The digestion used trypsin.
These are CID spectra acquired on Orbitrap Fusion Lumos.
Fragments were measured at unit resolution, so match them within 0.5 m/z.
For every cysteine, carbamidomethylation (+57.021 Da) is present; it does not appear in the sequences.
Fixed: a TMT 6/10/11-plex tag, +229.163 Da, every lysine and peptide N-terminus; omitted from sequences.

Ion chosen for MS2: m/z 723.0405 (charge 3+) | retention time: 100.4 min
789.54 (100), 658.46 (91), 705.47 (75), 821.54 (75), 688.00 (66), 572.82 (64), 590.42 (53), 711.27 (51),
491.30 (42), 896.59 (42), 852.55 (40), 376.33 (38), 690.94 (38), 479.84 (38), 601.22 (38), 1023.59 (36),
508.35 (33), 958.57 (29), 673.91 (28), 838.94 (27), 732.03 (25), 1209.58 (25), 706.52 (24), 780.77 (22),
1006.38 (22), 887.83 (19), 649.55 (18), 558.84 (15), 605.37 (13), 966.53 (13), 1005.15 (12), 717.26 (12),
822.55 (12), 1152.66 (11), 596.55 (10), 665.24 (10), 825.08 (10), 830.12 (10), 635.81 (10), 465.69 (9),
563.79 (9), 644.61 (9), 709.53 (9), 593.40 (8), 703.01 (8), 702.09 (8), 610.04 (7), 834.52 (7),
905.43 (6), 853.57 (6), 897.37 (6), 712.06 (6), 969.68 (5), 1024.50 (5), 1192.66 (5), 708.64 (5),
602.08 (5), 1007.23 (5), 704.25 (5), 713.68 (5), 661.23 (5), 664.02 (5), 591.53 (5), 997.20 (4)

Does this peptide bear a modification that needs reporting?
None.

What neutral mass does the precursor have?
2166.100 Da, the result of (m/z minus 1.00728) times 3.

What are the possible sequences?
* YSLLDHGEGNFDVDK, probability 0.99

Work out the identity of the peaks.
- b12 2+, 789.54
- b10 2+, 658.46
- y4, 705.47
- b5, 821.54
- b8 2+, 572.82
- y3, 590.42
- y2, 491.30
- b14 2+, 896.59
- y5, 852.55
- y1, 376.33
- b6 2+, 479.84
- b9 2+, 601.22
- y7, 1023.59
- b7 2+, 508.35
- b6, 958.57
- y10 2+, 673.91
- b13 2+, 838.94
- b11 2+, 732.03
- y9, 1209.58
- b10-H2O 2+, 649.55
- y9 2+, 605.37
- y6, 966.53
- parent-H2O 3+, 717.26
- b5 iso1, 822.55
- y8, 1152.66
- y9-H2O 2+, 596.55
- b13-H2O 2+, 830.12
- b3, 593.40
- y5-H2O, 834.52
- y5 iso1, 853.57
- y7 iso1, 1024.50
- y9-NH3, 1192.66
- y3 iso1, 591.53

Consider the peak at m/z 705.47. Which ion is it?
For m/z 705.47, the assignment is y4: the last 4 residues (DVDK), charge 1+.

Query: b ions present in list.
b3, b5, b6, b7, b8, b9, b10, b11, b12, b13 and b14.

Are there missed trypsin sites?
None.